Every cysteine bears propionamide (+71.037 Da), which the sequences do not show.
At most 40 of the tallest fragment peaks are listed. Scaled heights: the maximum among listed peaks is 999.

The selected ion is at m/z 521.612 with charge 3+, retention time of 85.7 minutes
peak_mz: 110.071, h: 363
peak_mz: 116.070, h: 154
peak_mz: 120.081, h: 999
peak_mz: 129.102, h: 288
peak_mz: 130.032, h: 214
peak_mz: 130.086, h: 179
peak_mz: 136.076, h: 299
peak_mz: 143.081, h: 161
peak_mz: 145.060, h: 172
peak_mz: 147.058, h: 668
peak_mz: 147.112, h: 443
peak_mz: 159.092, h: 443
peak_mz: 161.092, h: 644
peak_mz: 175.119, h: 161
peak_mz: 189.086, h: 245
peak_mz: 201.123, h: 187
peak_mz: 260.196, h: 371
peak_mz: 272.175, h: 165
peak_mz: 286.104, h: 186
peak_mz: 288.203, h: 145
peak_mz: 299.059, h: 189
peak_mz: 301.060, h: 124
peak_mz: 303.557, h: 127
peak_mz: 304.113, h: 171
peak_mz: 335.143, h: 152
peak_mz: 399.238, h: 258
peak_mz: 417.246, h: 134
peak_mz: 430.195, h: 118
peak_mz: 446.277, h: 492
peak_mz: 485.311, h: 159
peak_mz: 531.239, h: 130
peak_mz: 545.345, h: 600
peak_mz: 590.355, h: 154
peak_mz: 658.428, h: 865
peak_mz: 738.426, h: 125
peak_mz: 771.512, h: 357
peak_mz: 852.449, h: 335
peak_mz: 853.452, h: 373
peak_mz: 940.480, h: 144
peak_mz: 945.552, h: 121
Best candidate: SGGLDTSCILVWLK - 99%
Modified residues: only the fixed ones | Formula: C70H115N17O21S | Neutral mass: 1561.814 Da | Residues whose order the peaks leave open: S1-G2, G3-D5
Ion assignments: 658.428 y5, 545.345 y4, 446.277 y3, 159.092 immonium W, 147.112 y1, 260.196 y2, 771.512 y6, 129.102 y1-18, 399.238 internal-LVW, 286.104 internal-DTS-18, 130.086 y1-17, 145.060 b2, 304.113 internal-DTS, 531.239 b6, 945.552 y7, 430.195 b5

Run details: The sample was obtained from Bos taurus. The sample: strain: German Holstein; material: kidney cortex and medulla; medium: total mixed ration, 15% crude protein. Digestion of the proteins employed trypsin. The mass spectrometer used for acquisition was Q Exactive HF.